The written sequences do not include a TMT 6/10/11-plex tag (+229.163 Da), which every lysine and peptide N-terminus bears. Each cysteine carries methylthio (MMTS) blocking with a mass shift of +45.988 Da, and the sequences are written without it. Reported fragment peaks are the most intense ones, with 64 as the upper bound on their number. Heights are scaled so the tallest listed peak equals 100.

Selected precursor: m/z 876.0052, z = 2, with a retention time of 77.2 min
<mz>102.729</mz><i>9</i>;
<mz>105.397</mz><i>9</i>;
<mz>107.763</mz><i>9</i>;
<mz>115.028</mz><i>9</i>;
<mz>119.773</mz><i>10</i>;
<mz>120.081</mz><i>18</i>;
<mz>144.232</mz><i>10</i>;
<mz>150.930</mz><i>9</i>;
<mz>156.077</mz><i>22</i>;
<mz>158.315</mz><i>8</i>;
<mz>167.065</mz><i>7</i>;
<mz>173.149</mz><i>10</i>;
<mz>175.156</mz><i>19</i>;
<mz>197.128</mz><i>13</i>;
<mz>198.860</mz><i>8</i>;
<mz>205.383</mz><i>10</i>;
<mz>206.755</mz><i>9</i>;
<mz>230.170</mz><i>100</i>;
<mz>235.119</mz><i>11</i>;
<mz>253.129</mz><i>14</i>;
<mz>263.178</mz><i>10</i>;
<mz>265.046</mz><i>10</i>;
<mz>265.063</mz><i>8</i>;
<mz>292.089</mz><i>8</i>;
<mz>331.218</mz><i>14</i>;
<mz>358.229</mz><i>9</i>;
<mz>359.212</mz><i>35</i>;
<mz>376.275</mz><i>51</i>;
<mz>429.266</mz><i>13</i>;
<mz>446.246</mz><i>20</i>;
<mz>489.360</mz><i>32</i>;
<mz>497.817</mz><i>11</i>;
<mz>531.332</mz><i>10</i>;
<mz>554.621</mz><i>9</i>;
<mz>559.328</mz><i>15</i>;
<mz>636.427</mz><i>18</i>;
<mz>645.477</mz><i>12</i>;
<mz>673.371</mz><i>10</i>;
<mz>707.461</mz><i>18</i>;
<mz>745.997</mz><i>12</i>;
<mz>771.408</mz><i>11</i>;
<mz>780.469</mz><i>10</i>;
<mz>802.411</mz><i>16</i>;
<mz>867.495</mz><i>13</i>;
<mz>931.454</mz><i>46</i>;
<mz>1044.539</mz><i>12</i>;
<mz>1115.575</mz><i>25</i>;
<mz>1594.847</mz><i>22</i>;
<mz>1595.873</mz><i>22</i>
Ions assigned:
m/z 376.28: y1
m/z 489.36: y2
m/z 636.43: y3
m/z 707.46: y4
m/z 359.21: b1
m/z 446.25: b2
m/z 559.33: b3
m/z 673.37: b4
m/z 802.41: b5
m/z 931.45: b6
m/z 1044.54: b7
m/z 1115.58: b8
m/z 331.22: a1
m/z 531.33: a3
m/z 867.50: parent-NH3(2+)
m/z 120.08: immonium F
m/z 230.17: intact tag
Peptide candidates:
#1 ESLNEEIAFLK (confidence 99%)
PTMs: only the fixed ones
Formula: C74[13C]8H133N15[15N]2O24
Calculated mass: 1749.9918 Da
Precursor error: +2.3 ppm
Matched intensity: 55%
Bond coverage: 10 of 10
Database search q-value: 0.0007
Species: Oryctolagus cuniculus
Specificity: one end was not made by the enzyme

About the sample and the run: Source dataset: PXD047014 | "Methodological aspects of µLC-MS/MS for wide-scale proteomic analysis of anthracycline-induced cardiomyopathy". Species: Oryctolagus cuniculus. The sample: strain: New Zealand White; material: left ventricular myocardium; tmt channels: daunorubicin-treated and saline control, 3 animals each. Digestion was done with trypsin. Instrument = Q Exactive; fragmentation = HCD.